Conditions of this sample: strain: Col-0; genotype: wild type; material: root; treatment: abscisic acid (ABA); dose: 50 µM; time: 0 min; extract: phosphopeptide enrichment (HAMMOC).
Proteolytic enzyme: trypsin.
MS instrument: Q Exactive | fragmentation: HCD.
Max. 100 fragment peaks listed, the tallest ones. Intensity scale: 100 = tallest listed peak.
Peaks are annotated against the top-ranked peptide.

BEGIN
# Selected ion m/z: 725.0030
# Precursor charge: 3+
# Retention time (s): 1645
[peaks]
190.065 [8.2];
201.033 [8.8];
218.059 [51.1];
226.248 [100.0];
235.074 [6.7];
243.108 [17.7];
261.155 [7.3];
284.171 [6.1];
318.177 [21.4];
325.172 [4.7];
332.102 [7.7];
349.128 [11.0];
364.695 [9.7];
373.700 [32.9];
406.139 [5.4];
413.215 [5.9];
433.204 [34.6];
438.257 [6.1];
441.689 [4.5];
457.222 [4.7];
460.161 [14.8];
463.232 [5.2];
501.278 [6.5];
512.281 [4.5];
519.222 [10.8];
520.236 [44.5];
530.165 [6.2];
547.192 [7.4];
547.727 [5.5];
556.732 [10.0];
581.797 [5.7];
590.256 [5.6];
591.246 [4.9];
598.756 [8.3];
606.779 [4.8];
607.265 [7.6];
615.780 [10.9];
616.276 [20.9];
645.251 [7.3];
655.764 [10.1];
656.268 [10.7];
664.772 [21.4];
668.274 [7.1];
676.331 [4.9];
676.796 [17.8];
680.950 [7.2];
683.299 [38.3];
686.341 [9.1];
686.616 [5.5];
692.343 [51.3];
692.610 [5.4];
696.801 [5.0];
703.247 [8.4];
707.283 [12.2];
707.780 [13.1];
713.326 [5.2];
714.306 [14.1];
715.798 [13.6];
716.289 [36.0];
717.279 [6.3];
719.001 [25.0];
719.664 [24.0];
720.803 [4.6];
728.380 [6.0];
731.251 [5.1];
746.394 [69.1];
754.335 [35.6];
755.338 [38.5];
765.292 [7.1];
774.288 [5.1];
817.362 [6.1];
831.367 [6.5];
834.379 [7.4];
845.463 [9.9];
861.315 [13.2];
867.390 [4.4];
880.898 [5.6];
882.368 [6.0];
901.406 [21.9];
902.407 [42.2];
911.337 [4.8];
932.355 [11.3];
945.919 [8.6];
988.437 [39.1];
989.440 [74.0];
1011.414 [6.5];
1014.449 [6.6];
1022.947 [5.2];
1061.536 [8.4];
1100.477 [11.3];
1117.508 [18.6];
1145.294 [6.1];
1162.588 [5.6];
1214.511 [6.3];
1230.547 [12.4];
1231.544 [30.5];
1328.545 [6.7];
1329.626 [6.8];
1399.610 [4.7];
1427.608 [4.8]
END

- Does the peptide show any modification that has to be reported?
  Yes. What should be reported: phosphorylation on S5.

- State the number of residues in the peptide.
  It has 18 residues.

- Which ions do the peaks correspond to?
    284.171 y2
  413.215 y3
  512.281 y4
  325.172 y5++
  746.394 y6
  373.700 y6++
  845.463 y7
  1061.536 y9
  1162.588 y10
  581.797 y10++
  501.278 b4
  668.274 b5
  882.368 b7
  441.689 b7++
  1011.414 b8
  556.732 b9++
  1328.545 b11
  664.772 b11++
  1427.608 b12
  714.306 b12++
  831.367 b14++
  880.898 b15++
  728.380 y6-H2O
  364.695 y6-H2O++
  457.222 b8-H3PO4++
  547.727 b9-H2O++
  591.246 b10-H2O++
  1230.547 b11-H3PO4
  615.780 b11-H3PO4++
  655.764 b11-H2O++
  1329.626 b12-H3PO4
  1399.610 a12
  692.343 p-H3PO4+++
  719.001 p-H2O+++
  463.232 EVPH internal
  656.268 b11-H2O++ iso1

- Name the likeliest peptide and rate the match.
  TKRDS(+79.97)VDETSEVPHVEHK
Est. probability: 85%
Other candidates: T(+79.97)KRDSVDETSEVPHVEHK (10%)

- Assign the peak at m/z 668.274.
  The m/z 668.274 peak is b5, meaning the first 5 residues (TKRDS), charge 1+.

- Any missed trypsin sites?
  After K2 and R3; 2 in total.

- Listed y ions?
  y2, y3, y4, y5, y6, y7, y9 and y10.